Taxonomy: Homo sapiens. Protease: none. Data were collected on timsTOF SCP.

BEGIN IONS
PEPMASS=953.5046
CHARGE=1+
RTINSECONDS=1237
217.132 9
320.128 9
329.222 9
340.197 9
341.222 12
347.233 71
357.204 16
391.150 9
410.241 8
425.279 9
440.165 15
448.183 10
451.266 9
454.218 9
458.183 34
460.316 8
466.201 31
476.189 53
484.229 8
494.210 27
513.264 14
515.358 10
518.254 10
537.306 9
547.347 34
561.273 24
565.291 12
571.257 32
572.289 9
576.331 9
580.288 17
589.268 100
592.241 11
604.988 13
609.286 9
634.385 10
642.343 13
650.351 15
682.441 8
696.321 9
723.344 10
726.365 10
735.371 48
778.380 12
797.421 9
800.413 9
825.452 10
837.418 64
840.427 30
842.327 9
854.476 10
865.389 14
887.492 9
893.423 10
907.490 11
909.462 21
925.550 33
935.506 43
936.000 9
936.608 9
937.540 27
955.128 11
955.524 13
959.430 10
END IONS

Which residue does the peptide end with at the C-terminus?
The residue is valine (V).

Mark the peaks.
mz,ion
589.27,b6-H2O
347.23,y3
476.19,b5-H2O
735.37,b7
935.51,precursor-H2O
547.35,y5
466.20,a5
494.21,b5
634.39,y6
329.22,y3-H2O
320.13,b3
460.32,y4

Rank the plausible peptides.
TMSSSIKTV
Confidence: almost certain

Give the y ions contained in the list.
y3, y4, y5 and y6.

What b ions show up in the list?
b3, b5 and b7.

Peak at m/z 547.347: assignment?
m/z 547.347 is labelled y5, which refers to the last 5 residues (SIKTV), charge 1+.

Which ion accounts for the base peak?
At m/z 589.268 the ion is b6-H2O, which denotes the first 6 residues (TMSSSI), charge 1+ after loss of water.